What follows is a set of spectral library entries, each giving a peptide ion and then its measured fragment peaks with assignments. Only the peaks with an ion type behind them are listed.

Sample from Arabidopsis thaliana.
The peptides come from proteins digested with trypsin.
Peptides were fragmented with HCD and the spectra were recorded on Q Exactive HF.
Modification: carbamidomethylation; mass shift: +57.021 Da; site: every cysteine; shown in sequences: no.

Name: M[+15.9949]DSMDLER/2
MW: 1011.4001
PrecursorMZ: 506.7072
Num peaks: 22
104.053 4 imm. M
175.119 45 y1
199.071 36 b2-CH4SO
235.076 4 a2
245.057 7 b2-H2O
263.070 59 b2
286.103 13 b3-CH4SO
304.161 29 y2
332.091 10 b3-H2O
350.101 13 b3
417.246 66 y3
474.709 47 prec-CH4SO++
497.702 9 prec-H2O++
498.199 9 prec-NH3++
514.262 3 y4-H2O
515.245 3 y4-NH3
532.272 81 y4
663.315 67 y5
732.334 12 y6-H2O
750.344 100 y6
847.362 8 y7-H2O
865.371 40 y7
Assignment confidence: almost certain

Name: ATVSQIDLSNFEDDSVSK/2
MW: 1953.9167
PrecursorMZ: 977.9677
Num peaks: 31
101.071 8 imm. Q
147.112 10 y1
173.091 8 b2
187.107 9 VS internal
216.097 16 SQ internal
234.144 31 y2
254.149 59 b3-H2O
272.162 9 b3
315.167 10 VSQ internal
329.182 10 SQI internal
359.193 15 b4
420.243 10 y4
444.209 8 SQID internal
469.238 34 b5-H2O
487.250 16 b5
535.278 11 y5
582.323 14 b6-H2O
600.337 26 b6
650.292 10 y6
715.363 8 b7
779.338 27 y7
810.437 11 b8-H2O
926.403 14 y8
1023.444 9 y9-NH3
1040.457 27 y9
1127.495 85 y10
1240.574 33 y11
1355.594 100 y12
1420.638 41 b13
1468.673 48 y13
1683.763 11 y15
Assignment confidence: almost certain

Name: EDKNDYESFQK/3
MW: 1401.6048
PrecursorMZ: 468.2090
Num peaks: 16
101.071 6 imm. Q
102.055 25 a1
120.081 32 imm. F
129.102 30 y1-H2O
130.087 6 y1-NH3
136.076 100 imm. Y
147.113 9 y1
217.081 6 a2
257.159 6 y2-H2O
258.145 19 y2-NH3
275.171 5 y2
422.241 7 y3
509.270 48 y4
584.230 48 b5-H2O
620.304 19 y5-H2O
638.314 28 y5
Assignment confidence: almost certain